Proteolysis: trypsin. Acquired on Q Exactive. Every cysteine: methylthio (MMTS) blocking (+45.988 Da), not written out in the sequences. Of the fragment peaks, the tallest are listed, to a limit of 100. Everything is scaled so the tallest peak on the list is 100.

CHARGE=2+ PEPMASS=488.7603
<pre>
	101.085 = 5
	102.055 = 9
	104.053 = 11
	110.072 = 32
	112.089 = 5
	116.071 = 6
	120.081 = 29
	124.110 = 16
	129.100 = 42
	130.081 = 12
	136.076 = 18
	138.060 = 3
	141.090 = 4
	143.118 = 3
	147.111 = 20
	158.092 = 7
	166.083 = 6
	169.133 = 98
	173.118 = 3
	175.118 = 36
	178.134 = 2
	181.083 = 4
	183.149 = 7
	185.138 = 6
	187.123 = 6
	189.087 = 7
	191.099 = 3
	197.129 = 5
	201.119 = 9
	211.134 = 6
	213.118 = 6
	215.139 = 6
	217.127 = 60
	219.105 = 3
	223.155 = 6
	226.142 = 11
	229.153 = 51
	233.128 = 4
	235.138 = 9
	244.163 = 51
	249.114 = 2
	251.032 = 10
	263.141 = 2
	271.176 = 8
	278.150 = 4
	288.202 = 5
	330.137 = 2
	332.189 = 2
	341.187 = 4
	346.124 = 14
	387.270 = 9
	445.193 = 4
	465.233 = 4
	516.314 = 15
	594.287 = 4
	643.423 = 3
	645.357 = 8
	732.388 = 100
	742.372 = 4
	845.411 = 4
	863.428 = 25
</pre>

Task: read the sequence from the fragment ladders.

Precursor: m/z 488.7603; charge: 2+; neutral mass: 975.506 Da.

Starting from water plus a proton (19.018), the y series reads from the C-terminus:
y1 175.118: +156.100 = R
y2 288.202: +113.084 = L/I
y3 387.270: +99.068 = V
y4 516.314: +129.044 = E
y5 645.357: +129.043 = E
y6 732.388: +87.031 = S
y7 863.428: +131.040 = M
Going from the last y ion to the whole peptide (MH+): 113.09 = L/I

Peptide: LMSEEVLR | calculated mass: 975.506 Da. These steps cannot tell L from I.

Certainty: very high, 99%
Peak labels:
102.055: Imm-E
104.053: Imm-M
158.092: y1-NH3
175.118: y1
271.176: y2-NH3
288.202: y2
346.124: SEE internal
387.270: y3
445.193: SEEV internal
516.314: y4
645.357: y5
732.388: y6
845.411: y7-H2O
863.428: y7